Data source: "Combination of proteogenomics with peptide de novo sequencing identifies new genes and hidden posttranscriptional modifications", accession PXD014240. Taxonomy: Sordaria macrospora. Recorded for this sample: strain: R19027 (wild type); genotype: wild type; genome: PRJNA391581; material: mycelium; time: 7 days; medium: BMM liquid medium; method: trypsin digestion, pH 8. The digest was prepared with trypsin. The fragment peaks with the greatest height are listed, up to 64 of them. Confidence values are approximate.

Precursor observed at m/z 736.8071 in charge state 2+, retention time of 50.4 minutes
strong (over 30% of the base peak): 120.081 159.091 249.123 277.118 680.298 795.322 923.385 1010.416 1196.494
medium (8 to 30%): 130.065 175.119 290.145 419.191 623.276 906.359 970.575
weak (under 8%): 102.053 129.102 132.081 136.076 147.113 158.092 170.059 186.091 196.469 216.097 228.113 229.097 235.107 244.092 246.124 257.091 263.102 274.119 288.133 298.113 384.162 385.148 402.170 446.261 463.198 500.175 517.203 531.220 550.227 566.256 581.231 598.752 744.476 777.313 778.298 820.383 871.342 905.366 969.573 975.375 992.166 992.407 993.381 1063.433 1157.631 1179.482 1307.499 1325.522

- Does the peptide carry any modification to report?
  No reportable modification.

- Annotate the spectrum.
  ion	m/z
y1 +R	175.119
y2 +D	290.145
y3 +E	419.191
y4 +F	566.256
y5 +G	623.276
y6 +G	680.298
y7 +D	795.322
y8 +Q	923.385
y9 +S	1010.416
y10 +W	1196.494
y10^2	598.752
y11 +E	1325.522
b2 +FE	277.118
b3 +W	463.198
b4 +S	550.227
y1-17	158.092
y7-18	777.313
y7-17	778.298
y8-18	905.366
y8-17	906.359
y9-18	992.407
y9-17	993.381
y10-17	1179.482
a2	249.123
internal SQ	216.097
internal QD	244.092
internal WS-28	246.124
internal WS	274.119
internal WSQD	517.203
internal EWSQ	531.220
imm(E)	102.053
imm(F)	120.081
imm(W)	159.091

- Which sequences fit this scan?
  FEWSQDGGFEDR [99%]

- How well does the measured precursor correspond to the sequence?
  Taking 736.8075 as the calculated m/z, the error equals -0.5 ppm.

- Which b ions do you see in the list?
  b2, b3 and b4.

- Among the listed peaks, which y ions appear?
  y1, y2, y3, y4, y5, y6, y7, y8, y9, y10 and y11.

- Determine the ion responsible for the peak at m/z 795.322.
  The peak at m/z 795.322 is assigned to y7, which represents the last 7 residues (DGGFEDR), charge 1+.